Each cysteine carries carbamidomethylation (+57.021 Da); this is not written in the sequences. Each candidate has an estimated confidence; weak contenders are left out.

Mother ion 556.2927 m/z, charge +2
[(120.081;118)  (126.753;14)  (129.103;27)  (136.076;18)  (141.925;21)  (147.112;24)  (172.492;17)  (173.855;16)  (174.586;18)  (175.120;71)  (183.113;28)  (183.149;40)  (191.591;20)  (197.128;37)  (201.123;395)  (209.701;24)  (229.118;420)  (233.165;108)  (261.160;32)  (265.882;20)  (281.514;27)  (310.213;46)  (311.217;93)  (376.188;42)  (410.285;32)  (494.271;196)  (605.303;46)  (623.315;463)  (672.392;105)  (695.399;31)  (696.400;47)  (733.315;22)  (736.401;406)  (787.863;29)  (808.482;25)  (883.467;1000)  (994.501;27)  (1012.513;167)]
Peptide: VEFLETFAR (confidence 99%)
Mass error: -0.1 ppm | Intensity explained: 82% | Backbone bonds with an ion: 6 of 8 | Protein match: Lysosomal alpha-glucosidase-like (LOC113497839, A0A7E5VYM3) | Species: Trichoplusia ni | Measured neutral mass: 1110.571 Da
Marked peaks:
175.12  y1+
494.27  y4+
623.32  y5+
736.40  y6+
883.47  y7+
1012.51  y8+
229.12  b2+
376.19  b3+
605.30  y5-H2O+
994.50  y8-H2O+
201.12  a2+
233.17  internal FL-CO
261.16  internal FL
120.08  immonium F

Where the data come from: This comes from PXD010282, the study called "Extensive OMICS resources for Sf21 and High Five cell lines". Species listed for the study: Spodoptera frugiperda and Trichoplusia ni. Conditions of this sample: strain: High Five; material: cells; extract: tryptic peptides, high pH reversed-phase prefractionated; method: MaxQuant Andromeda peak list, HCD FTMS. The sample was digested using trypsin. Fragment peaks have been charge-reduced to 1+ wherever their charge could be determined.